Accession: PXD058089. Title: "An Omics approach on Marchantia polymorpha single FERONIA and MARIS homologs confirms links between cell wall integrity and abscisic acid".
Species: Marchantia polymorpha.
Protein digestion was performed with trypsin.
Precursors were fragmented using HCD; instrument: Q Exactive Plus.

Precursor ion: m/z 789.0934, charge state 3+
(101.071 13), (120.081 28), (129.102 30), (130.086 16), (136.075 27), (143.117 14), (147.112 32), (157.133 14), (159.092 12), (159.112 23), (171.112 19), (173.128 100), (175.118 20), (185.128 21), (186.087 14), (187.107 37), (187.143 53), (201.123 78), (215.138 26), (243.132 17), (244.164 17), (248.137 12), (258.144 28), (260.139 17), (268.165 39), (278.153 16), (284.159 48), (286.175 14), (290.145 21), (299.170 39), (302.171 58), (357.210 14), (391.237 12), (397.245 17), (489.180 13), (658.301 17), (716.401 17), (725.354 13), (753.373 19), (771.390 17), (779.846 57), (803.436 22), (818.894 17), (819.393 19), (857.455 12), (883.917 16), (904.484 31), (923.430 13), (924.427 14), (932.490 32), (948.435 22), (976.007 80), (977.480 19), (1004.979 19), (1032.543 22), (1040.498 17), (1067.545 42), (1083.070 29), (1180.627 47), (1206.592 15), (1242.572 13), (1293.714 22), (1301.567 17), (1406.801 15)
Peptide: SLTLSGEEAALIIYTSGTTGRPK
Certainty: 0.99
Lower-ranked matches: none in contention
Modifications: none
Chemical formula: C103H173N27O36
Mass error: +2.0 ppm
Matched intensity: 56%
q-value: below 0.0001
Annotated peaks:
y1: 147.112
y2: 244.164
y7: 716.401
y8: 803.436
y9: 904.484
y10: 1067.545
y11: 1180.627
y12: 1293.714
y13: 1406.801
y18^2+: 932.490
y19^2+: 976.007
y20^2+: 1032.543
y21^2+: 1083.070
b2: 201.123
b3: 302.171
y1-H2O: 129.102
y1-NH3: 130.086
b3-H2O: 284.159
b4-H2O: 397.245
a2: 173.128
AL-CO internal: 157.133
AL internal: 185.128
LT-CO internal: 187.143
LT internal: 215.138
LSG internal: 258.144
imm. Y: 136.075